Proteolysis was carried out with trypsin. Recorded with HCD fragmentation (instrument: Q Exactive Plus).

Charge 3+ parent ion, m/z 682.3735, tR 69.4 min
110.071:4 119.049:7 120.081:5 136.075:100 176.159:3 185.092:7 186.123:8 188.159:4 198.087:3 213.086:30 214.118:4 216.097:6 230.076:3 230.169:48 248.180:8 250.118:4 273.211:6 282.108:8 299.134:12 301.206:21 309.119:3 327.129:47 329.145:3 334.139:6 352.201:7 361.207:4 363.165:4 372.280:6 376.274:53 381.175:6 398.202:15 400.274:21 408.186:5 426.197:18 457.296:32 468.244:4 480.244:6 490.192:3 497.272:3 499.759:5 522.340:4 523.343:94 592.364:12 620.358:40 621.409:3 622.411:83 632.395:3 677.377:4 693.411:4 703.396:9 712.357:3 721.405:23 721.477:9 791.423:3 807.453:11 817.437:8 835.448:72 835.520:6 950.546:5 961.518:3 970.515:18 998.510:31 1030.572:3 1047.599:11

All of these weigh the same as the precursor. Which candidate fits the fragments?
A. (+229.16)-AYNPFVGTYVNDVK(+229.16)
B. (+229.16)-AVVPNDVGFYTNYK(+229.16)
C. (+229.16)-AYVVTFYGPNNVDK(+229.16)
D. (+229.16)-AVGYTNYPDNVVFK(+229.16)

D: (+229.16)-AVGYTNYPDNVVFK(+229.16). The counts of b and y ions that match are 3 for A, 3 for B, 3 for C and 14 for D.

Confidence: 0.99
Ions assigned:
120.08	F immonium
136.08	Y immonium
185.09	internal-PD-28
186.12	internal-NV-28
198.09	internal-TN-18
213.09	internal-PD
214.12	internal-NV
216.10	internal-TN
230.08	internal-DN
230.17	tag ion
273.21	a1
301.21	b1
327.13	internal-PDN
329.15	internal-DNV
372.28	a2
376.27	y1
400.27	b2
426.20	internal-PDNV
457.30	b3
490.19	internal-NYPD
523.34	y2
592.36	a4
620.36	b4
622.41	y3
693.41	a5
703.40	b5-18
721.41	b5
721.48	y4
807.45	a6
817.44	b6-18
835.45	b6
835.52	y5
950.55	y6
970.52	a7
998.51	b7
1030.57	y7-17
1047.60	y7